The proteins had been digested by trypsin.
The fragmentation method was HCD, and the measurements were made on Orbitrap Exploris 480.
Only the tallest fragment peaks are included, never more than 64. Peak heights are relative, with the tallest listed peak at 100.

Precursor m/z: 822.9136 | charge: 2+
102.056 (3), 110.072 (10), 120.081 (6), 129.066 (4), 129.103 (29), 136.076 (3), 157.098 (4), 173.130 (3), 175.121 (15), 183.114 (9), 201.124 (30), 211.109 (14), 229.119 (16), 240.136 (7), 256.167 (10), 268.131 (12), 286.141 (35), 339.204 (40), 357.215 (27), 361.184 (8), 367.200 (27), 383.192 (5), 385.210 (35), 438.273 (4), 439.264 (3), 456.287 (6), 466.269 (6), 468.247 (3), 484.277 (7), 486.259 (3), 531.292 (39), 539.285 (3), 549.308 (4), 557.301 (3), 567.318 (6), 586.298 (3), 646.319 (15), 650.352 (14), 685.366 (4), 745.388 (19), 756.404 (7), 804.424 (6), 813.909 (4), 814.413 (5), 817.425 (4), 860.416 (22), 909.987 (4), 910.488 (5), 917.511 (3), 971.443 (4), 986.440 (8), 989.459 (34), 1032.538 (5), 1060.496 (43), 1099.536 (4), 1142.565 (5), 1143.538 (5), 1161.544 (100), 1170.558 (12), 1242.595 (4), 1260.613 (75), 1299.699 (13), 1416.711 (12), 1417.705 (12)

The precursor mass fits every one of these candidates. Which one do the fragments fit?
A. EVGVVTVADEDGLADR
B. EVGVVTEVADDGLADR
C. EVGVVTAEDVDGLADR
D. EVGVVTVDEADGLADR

Best fit: C
Counting the matched b and y ions gives 12 for A, 12 for B, 15 for C and 12 for D.

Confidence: 99%
Peak identities: 102.056 (a1) | 129.103 (int. VG-CO) | 157.098 (int. VG) | 175.121 (y1) | 201.124 (a2) | 211.109 (b2-H2O) | 229.119 (b2) | 256.167 (int. VGV) | 268.131 (b3-H2O) | 286.141 (b3) | 357.215 (a4) | 361.184 (y3) | 367.200 (b4-H2O) | 385.210 (b4) | 456.287 (a5) | 466.269 (b5-H2O) | 484.277 (b5) | 531.292 (y5) | 567.318 (b6-H2O) | 646.319 (y6) | 745.388 (y7) | 813.909 (parent-H2O²⁺) | 814.413 (parent-H2O²⁺ iso1) | 860.416 (y8) | 971.443 (y9-H2O) | 989.459 (y9) | 1060.496 (y10) | 1143.538 (y11-H2O) | 1161.544 (y11) | 1242.595 (y12-H2O) | 1260.613 (y12) | 1416.711 (y14) | 1417.705 (y14 iso1)